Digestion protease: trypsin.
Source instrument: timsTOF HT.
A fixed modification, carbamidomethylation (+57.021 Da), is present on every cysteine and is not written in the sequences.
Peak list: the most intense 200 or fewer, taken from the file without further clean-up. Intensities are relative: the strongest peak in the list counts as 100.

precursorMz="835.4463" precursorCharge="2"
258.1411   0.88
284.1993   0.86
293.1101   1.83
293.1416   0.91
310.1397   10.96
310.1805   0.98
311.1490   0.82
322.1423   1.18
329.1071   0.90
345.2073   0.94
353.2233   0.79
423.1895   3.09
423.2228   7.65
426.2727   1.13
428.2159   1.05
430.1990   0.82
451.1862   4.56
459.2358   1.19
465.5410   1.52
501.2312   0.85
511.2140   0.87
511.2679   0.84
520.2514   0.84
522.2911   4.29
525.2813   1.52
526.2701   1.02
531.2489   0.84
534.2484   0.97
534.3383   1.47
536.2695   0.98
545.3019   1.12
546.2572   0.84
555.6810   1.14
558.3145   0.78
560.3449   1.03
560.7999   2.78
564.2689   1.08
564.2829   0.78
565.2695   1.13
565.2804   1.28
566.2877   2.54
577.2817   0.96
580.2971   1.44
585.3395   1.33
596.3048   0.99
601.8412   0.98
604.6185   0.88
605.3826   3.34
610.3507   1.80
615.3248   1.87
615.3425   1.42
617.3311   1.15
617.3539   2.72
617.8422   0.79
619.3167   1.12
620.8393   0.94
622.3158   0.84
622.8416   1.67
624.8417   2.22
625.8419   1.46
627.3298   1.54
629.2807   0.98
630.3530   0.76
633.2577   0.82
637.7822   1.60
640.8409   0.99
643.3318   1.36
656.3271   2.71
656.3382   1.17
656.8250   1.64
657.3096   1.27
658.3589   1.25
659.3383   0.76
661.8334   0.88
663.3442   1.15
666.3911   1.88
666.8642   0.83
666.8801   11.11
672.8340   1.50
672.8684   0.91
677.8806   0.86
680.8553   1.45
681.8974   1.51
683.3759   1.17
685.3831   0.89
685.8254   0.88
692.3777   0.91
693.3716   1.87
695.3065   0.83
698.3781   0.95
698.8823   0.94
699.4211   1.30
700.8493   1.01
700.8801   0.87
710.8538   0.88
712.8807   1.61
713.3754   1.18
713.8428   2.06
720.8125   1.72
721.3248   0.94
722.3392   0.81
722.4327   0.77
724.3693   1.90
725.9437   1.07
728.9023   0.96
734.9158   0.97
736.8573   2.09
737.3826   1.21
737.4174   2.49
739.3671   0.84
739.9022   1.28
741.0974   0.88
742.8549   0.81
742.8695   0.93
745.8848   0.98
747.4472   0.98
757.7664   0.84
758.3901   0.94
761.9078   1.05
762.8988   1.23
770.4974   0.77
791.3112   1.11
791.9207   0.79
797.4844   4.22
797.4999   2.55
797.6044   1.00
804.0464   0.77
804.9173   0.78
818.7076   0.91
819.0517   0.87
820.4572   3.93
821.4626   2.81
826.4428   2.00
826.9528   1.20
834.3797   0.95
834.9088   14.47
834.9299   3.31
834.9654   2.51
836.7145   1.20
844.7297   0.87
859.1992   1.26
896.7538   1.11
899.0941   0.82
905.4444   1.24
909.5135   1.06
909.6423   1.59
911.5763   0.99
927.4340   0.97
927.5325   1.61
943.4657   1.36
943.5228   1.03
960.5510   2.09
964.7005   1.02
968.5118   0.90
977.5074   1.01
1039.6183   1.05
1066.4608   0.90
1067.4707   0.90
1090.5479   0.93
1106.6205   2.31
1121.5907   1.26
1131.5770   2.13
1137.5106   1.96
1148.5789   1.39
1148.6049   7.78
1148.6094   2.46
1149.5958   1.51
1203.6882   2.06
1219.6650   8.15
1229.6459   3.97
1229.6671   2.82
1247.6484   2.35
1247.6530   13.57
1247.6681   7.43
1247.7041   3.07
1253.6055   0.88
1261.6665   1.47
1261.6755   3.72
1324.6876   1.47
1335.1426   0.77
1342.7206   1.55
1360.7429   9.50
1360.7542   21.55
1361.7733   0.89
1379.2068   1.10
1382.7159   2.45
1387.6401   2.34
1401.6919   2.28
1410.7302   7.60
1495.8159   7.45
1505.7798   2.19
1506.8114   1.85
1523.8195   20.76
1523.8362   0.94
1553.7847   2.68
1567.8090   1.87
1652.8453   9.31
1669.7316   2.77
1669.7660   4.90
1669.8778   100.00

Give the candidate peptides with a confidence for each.
  TGYQ(deam)LKKDNVVIYQ, probability 99%

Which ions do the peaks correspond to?
precursor	1669.8778
b13	1523.8195
y2	310.1397
b12	1360.7429
a11	1219.6650
b10	1148.6049
y3	423.2228
a13	1495.8159
b11	1247.6681
b4	451.1862
y4	522.2911
b11-18	1229.6459
b7	820.4572
a4	423.1895
b7 iso1	821.4626
b10-17^2	566.2877
y9	1106.6205
b13-18	1505.7798
b10-17	1131.5770
precursor-18^2	826.4428
b11-18^2	615.3248
b13-17	1506.8114
y2-17	293.1101
y10^2	610.3507
b12-18	1342.7206
b8-18^2	459.2358
b3	322.1423
internal NVVI	426.2727
y9-17^2	545.3019
b5	564.2689
internal DNVV	428.2159
a5	536.2695
y10-17^2	601.8412
b5-18	546.2572

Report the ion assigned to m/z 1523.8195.
At m/z 1523.8195: b13, corresponding to the first 13 residues (TGYQLKKDNVVIY), charge 1+.

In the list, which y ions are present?
y2, y3, y4, y9 and y10.